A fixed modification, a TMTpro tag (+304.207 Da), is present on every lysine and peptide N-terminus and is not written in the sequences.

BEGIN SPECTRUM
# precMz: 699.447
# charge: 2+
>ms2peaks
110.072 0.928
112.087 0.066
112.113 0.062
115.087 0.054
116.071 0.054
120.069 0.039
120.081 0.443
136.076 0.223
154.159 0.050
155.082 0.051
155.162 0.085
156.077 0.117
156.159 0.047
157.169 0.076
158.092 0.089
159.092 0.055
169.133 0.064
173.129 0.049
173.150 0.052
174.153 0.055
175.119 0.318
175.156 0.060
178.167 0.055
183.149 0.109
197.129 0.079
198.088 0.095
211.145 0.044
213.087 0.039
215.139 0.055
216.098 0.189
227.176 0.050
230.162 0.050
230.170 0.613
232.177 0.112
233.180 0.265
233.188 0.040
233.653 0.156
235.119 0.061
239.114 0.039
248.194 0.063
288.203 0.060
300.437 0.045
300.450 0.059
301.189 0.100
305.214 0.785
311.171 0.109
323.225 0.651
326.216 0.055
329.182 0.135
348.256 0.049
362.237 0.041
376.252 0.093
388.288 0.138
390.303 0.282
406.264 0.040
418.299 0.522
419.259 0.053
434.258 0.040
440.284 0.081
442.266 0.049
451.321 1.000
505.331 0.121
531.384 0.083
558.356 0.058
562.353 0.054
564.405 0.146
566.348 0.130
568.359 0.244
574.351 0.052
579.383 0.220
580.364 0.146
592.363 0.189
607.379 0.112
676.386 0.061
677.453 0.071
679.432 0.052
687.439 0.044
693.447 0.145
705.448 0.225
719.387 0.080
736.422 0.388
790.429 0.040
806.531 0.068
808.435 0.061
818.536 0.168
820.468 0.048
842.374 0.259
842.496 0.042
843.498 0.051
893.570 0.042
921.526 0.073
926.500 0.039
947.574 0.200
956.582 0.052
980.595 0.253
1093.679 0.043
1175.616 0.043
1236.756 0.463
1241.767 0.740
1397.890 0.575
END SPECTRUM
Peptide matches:
#1 ISSLEIK [98%]
Modifications: only the fixed ones
Chemical formula: C51[13C]14H114N10[15N]4O18
Theoretical neutral mass: 1396.8787 Da
Intensity explained: 31%
Backbone bonds with an ion: 6 of 6
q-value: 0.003
Source protein: Coiled-coil domain-containing protein 91 (CCDC91, Q7Z6B0)
Organism: Homo sapiens
Precursor neutral mass: 1396.879 Da
Annotation:
  451.321 y1
  305.214 tag ion
  1397.890 precursor
  418.299 b1
  390.303 a1
  980.595 y6
  705.448 b4
  947.574 b6
  592.363 b3
  564.405 y2
  693.447 y3
  505.331 b2
  677.453 a4
  806.531 y4
  574.351 b3-H2O
  687.439 b4-H2O
  893.570 y5

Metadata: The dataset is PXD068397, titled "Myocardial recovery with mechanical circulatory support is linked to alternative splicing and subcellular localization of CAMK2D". The analysed material came from Homo sapiens. Proteolytic enzyme: trypsin. Instrument of acquisition: Q Exactive HF-X. Processing: isotope clusters collapsed and converted to charge 1; other peaks left as measured.